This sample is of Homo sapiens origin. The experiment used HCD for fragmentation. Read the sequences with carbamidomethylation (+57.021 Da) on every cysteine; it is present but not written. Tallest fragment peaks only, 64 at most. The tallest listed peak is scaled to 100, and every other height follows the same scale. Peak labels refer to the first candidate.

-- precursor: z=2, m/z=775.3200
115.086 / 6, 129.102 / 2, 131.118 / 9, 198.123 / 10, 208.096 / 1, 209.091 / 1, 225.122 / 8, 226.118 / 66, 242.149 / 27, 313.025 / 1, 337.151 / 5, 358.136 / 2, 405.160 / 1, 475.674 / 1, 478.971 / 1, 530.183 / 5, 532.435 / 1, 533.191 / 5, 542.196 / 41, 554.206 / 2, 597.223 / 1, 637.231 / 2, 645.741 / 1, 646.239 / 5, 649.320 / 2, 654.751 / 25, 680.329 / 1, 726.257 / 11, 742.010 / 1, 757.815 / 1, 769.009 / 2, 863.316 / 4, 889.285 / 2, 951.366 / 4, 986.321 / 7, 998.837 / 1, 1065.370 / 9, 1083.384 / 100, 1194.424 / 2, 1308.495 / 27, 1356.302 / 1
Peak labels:
m/z 358.136: y(3) +HSD
m/z 530.183: y(5) +GD
m/z 889.285: y(8) +DED
m/z 1083.384: y(10) +PP
m/z 542.196: y(10)++
m/z 1308.495: y(12) +PQ
m/z 654.751: y(12)++
m/z 242.149: b(2) +IQ
m/z 1065.370: y(10)-H2O
m/z 533.191: y(10)-H2O++
m/z 1194.424: y(11)-NH3
m/z 597.223: y(11)-H2O++
m/z 645.741: y(12)-H2O++
m/z 646.239: y(12)-NH3++
m/z 225.122: b(2)-NH3
m/z 198.123: internal-QP-CO
m/z 226.118: internal-QP
m/z 554.206: internal-PPDED
Peptide: IQPQPPDEDGDHSD (prob. 90%)
Chemical formula: C63H92N18O28
Theoretical neutral mass: 1548.6328 Da
Precursor error: -4.8 ppm
Measured neutral mass: 1548.625 Da
Order not shown by the fragments: I1-Q2, P3-Q4, D7-D9, G10-D11, H12-D14